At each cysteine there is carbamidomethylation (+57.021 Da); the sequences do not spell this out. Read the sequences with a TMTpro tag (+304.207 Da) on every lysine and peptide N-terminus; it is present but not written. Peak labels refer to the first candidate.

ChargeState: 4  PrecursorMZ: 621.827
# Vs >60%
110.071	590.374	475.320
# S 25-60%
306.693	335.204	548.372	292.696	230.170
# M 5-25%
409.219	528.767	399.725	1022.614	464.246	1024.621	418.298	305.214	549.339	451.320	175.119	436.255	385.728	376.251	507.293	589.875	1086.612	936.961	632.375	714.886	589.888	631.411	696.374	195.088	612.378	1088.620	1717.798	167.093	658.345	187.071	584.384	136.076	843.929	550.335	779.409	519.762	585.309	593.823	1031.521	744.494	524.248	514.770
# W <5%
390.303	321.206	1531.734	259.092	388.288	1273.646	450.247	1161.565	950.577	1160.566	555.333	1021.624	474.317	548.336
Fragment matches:
* 175.119 = y1 +R
* 409.219 = y3 +FS
* 524.248 = y4 +D
* 593.823 = y7^2 +TEK
* 658.345 = y8^2 +E
* 714.886 = y9^2 +L
* 779.409 = y10^2 +E
* 843.929 = y11^2 +E
* 936.961 = y13^2 +GE
* 418.298 = b1 +L
* 475.320 = b2 +G
* 612.378 = b3 +H
* 306.693 = b3^2
* 335.204 = b4^2 +G
* 399.725 = b5^2 +E
* 464.246 = b6^2 +E
* 528.767 = b7^2 +E
* 585.309 = b8^2 +L
* 519.762 = b7-H2O^2
* 390.303 = a1
* 584.384 = a3
* 167.093 = int GH-CO
* 187.071 = int GE
* 195.088 = int GH
* 259.092 = int EE
* 548.336 = int KD
* 110.071 = Imm-H
* 305.214 = intact tag
Candidates, best first:
1. LGHGEEELETEKDFSR, 99%
Formula: C95[13C]14H172N24[15N]4O37
Monoisotopic mass: 2483.2789 Da
Explained intensity: 53%
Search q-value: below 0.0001
Taxon: Homo sapiens
Neutral mass: 2483.279 Da
Order not shown by the fragments: T10-K12, F14-S15

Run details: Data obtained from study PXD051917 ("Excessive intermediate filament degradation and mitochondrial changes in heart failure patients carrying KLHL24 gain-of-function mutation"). Origin (species): Homo sapiens. The protein sample was treated with trypsin for digestion. Measured on Orbitrap Exploris 480 (HCD).